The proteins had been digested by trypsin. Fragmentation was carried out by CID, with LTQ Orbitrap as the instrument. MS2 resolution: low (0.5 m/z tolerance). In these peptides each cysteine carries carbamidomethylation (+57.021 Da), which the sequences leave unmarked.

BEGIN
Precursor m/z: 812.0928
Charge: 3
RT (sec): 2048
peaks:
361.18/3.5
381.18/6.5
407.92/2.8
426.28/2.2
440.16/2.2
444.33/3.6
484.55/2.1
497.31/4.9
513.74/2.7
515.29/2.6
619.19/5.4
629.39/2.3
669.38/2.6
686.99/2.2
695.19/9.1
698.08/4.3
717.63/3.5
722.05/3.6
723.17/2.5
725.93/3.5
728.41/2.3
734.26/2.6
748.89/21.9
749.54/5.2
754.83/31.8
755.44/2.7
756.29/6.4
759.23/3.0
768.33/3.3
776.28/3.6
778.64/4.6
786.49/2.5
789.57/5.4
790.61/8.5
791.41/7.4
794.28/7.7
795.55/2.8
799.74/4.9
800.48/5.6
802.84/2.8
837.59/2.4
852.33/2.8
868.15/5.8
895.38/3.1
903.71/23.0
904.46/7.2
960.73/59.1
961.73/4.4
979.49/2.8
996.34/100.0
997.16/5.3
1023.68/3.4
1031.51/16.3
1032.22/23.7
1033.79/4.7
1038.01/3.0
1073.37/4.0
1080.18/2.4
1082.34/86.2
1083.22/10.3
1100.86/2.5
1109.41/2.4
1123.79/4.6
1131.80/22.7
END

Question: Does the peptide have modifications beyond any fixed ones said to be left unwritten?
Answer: No.

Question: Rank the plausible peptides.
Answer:
  TAVTAANANAVLTGEGRPFSMVTR, 99%

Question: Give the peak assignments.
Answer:
426.28 → b5-H2O
444.33 → b5
515.29 → b6
629.39 → b7
669.38 → y12(2+)
725.93 → y13(2+)
748.89 → y22-H2O(3+)
754.83 → y22(3+)
790.61 → b17-H2O(2+)
903.71 → y17(2+)
960.73 → y18(2+)
996.34 → y19(2+)
1031.51 → y20(2+)
1082.34 → y21(2+)
1131.80 → y22(2+)

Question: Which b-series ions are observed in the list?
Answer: b5, b6 and b7.

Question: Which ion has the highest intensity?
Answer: Peak at m/z 996.34, assigned y19(2+): the last 19 residues (ANANAVLTGEGRPFSMVTR), charge 2+.

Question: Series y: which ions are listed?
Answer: y12, y13, y17, y18, y19, y20, y21 and y22.

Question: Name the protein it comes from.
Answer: Farnesyl pyrophosphate synthetase, putative (Tb09.160.4300, Q38EX7), residues 10 to 33.